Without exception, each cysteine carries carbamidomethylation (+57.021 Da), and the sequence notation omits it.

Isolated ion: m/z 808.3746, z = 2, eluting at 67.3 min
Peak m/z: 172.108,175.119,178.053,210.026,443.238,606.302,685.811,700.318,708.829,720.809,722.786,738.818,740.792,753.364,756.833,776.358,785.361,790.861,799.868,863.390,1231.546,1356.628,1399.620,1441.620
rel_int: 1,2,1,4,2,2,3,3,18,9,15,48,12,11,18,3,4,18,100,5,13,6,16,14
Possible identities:
* QAPASSGIEFYGPNR with a sodium ion in place of a proton (+21.982 Da); the site is not settled, probability 0.40
Neutral mass: 1614.735 Da
Fragment annotation:
- 172.108: a2
- 175.119: y1
- 443.238: y4
- 606.302: y5
- 700.318: y13-NH3++
- 708.829: y13++
- 753.364: y6
- 799.868: parent-NH3++
- 863.390: b9
- 1231.546: y11-NH3
- 1399.620: y13-NH3
- 1441.620: b14

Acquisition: The sample was obtained from Chlamydomonas reinhardtii. Conditions of this sample: material: isolated lipid droplets; treatment: nitrogen starvation; genotype: abhd1-1 knockout. Enzyme: trypsin. These spectra were measured on Q Exactive HF.